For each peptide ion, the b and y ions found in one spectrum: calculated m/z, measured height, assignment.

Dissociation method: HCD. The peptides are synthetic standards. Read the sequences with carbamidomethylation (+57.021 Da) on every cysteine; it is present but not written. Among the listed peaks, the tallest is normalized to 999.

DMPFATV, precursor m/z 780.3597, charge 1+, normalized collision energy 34
118.09 30 y1
219.13 210 y2
247.07 519 b2
290.17 140 y3
344.13 639 b3
437.24 80 y4
491.20 240 b4
534.29 999 y5
562.23 230 b5
663.28 50 b6

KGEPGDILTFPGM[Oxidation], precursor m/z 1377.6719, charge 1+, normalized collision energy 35
166.05 70 y1
186.12 30 b2
223.07 70 y2
315.17 310 b3
320.13 779 y3
412.22 40 b4
467.20 280 y4
469.24 110 b5
568.24 20 y5
584.27 849 b6
697.35 689 b7
794.41 30 y7
810.44 719 b8
909.44 20 y8
911.48 539 b9
1058.55 999 b10
1063.51 60 y10
1155.60 30 b11
1212.63 30 b12

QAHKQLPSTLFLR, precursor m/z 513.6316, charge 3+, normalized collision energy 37
175.12 380 y1
200.10 30 b2
233.13 50 b4^2+
288.20 120 y2
337.16 200 b3
353.70 20 b6^2+
417.25 150 y7^2+
435.27 430 y3
465.26 100 b4
548.36 350 y4
593.32 50 b5
601.87 10 y10^2+
649.40 480 y5
670.40 20 y11^2+
706.40 80 b6
736.44 839 y6
833.49 999 y7
946.57 70 y8
1074.63 70 y9
1202.73 20 y10

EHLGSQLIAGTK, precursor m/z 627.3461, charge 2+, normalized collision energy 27
147.11 74 y1
267.11 962 b2
305.18 148 y3
376.22 259 y4
380.19 555 b3
437.21 37 b4
489.30 74 y5
562.82 370 y11^2+
602.39 74 y6
730.45 74 y7
765.39 74 b7
817.48 148 y8
874.50 999 y9
878.47 74 b8
949.51 37 b9
987.58 962 y10

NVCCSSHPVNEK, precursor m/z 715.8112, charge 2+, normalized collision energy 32
147.11 100 y1
214.12 340 b2
276.16 80 y2
374.15 190 b3
390.20 240 y3
586.32 999 y5
609.26 779 y10^2+
658.79 220 y11^2+
723.38 80 y6
810.41 60 y7
845.30 100 b7
897.44 230 y8
1057.47 490 y9
1217.50 809 y10

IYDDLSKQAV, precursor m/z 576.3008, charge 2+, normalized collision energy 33
118.09 779 y1
189.12 619 y2
277.15 859 b2
317.18 220 y3
392.18 180 b3
445.28 440 y4
507.21 420 b4
532.31 759 y5
645.39 240 y6
760.42 360 y7
835.42 260 b7
875.45 999 y8
963.48 300 b8
1034.52 260 b9
1038.51 240 y9

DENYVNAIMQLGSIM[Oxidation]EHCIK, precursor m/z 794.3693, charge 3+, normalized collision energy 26
147.11 70 y1
245.08 559 b2
359.12 599 b3
420.23 130 y3
522.18 330 b4
602.30 70 y10^2+
666.33 60 y11^2+
686.33 60 y5
731.85 300 y12^2+
788.39 370 y13^2+
823.91 130 y14^2+
833.36 70 y6
880.93 889 y15^2+
930.46 999 y16^2+
946.45 140 y7
1011.99 300 y17^2+
1033.48 70 y8
1069.02 280 y18^2+
1090.50 420 y9
1203.59 170 y10
1331.64 70 y11
1462.69 110 y12

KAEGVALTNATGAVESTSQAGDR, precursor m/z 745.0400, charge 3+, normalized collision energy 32
175.12 120 y1
290.15 30 y2
329.18 60 b3
347.17 150 y3
418.20 180 y4
442.75 30 b9^2+
478.26 160 b10^2+
485.27 140 b5
528.79 70 b11^2+
546.26 140 y5
556.31 100 b6
557.30 110 b12^2+
592.82 150 b13^2+
633.30 350 y6
642.35 20 b14^2+
669.39 180 b7
734.34 320 y7
770.44 100 b8
821.37 759 y8
884.48 150 b9
950.42 999 y9
955.52 140 b10
1049.49 340 y10
1056.57 70 b11
1113.59 80 b12
1120.52 100 y11
1177.54 260 y12
1184.63 300 b13
1278.59 70 y13
1283.70 60 b14

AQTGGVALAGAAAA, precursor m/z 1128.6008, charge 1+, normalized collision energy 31
200.10 107 b2
301.15 97 b3
358.17 107 b4
514.26 311 b6
544.31 129 y7
585.30 999 b7
698.38 311 b8
769.42 591 b9
826.44 376 b10
897.48 387 b11
968.52 204 b12
1039.55 107 b13

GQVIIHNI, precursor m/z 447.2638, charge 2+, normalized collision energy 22
132.10 30 y1
186.09 999 b2
246.14 30 y2
285.16 310 b3
305.19 20 y5^2+
354.72 50 y6^2+
383.20 270 y3
398.24 50 b4
496.29 330 y4
511.32 10 b5
609.37 669 y5
648.38 20 b6
708.44 879 y6
762.43 20 b7

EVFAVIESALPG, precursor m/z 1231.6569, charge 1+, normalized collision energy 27
173.09 25 y2
229.12 13 b2
376.19 76 b3
447.22 506 b4
546.29 999 b5
659.38 721 b6
788.42 632 b7
856.48 13 y9
875.45 329 b8
946.49 632 b9
1059.57 240 b10